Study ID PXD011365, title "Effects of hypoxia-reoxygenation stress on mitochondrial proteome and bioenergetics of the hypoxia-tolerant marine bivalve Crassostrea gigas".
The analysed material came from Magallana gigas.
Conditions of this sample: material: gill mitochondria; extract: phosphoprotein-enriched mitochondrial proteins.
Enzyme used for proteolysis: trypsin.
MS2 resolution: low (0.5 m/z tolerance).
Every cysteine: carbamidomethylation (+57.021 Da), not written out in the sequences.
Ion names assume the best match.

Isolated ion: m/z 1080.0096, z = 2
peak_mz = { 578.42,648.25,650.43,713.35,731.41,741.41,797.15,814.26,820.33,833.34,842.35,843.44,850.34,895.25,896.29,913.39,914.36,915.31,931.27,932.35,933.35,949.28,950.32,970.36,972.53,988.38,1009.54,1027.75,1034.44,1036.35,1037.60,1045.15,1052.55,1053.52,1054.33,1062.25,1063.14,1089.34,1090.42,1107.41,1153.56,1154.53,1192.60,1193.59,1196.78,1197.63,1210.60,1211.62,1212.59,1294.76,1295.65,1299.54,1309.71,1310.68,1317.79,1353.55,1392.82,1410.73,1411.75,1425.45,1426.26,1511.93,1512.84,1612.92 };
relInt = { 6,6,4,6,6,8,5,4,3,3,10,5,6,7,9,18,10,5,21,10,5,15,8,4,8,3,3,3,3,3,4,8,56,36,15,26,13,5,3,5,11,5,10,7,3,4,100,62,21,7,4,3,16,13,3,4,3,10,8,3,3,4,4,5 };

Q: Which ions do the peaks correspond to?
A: y5 = 578.42; y6 = 741.41; y7 = 842.35; y9 = 1052.55; y10 = 1153.56; y11 = 1210.60; y12 = 1309.71; y13 = 1410.73; y15 = 1612.92; b6 = 648.25; b8 = 850.34; b9 = 949.28; b11 = 1107.41; y9-H2O = 1034.44; y11-H2O = 1192.60; y13-H2O = 1392.82; b8-NH3 = 833.34; b9-H2O = 931.27; b10-H2O = 988.38; b11-H2O = 1089.34; b13-H2O = 1299.54; y7 isotope = 843.44; b9 isotope = 950.32; y9 isotope = 1053.52; y10 isotope = 1154.53; y11 isotope = 1211.62; y12 isotope = 1310.68; y13 isotope = 1411.75

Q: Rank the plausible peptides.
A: SNDDDTTTVGTPLTYGQVFK - confident, 99%

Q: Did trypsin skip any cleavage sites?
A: No missed sites.

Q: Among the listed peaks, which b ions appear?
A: b6, b8, b9 and b11.

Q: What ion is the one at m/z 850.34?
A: m/z 850.34 = b8; the first 8 residues (SNDDDTTT), charge 1+.

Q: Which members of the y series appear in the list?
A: y5, y6, y7, y9, y10, y11, y12, y13 and y15.